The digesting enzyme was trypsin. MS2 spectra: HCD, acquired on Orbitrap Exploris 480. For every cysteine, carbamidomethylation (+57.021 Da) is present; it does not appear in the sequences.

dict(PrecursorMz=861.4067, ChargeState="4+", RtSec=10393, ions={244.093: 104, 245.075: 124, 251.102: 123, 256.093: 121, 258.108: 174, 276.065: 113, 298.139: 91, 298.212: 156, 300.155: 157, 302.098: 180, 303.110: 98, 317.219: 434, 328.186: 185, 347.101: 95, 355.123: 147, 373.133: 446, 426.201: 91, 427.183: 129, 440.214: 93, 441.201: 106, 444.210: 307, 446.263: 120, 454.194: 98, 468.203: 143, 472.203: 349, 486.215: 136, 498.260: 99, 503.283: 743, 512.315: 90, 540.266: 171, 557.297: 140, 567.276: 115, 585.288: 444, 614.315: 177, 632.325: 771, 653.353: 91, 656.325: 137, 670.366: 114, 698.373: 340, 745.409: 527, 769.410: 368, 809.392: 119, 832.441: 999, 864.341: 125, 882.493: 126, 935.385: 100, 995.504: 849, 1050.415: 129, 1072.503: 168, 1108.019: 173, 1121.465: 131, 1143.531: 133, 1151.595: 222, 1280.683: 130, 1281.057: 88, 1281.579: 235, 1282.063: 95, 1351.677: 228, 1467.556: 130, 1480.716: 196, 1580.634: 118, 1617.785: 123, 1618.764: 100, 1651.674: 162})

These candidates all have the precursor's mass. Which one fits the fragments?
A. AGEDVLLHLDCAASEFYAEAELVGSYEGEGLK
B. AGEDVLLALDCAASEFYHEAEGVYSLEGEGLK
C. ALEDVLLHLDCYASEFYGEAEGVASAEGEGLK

Candidate B. Matched b and y ions per candidate: 12 for A, 24 for B and 4 for C.

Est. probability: 99%
Peak identities: 244.09 = GEG internal, 245.08 = ED internal, 251.10 = YS internal, 258.11 = b3, 276.07 = DC internal, 298.21 = LLA internal, 300.16 = ALD internal, 302.10 = GED internal, 303.11 = CAA internal, 317.22 = y3, 328.19 = DVL internal, 347.10 = DCA internal, 355.12 = b4-18, 373.13 = b4, 444.21 = a5, 446.26 = y4, 454.19 = b5-18, 472.20 = b5, 498.26 = y9^2, 503.28 = y5, 557.30 = a6, 567.28 = b6-18, 585.29 = b6, 614.32 = y6-18, 632.33 = y6, 698.37 = b7, 745.41 = y7, 769.41 = b8, 809.39 = y15^2, 832.44 = y8, 882.49 = b9, 995.50 = y9, 1072.50 = y19^2, 1108.02 = y20^2, 1143.53 = y21^2, 1151.60 = y11, 1281.06 = y23^2, 1351.68 = y13, 1480.72 = y14, 1617.79 = y15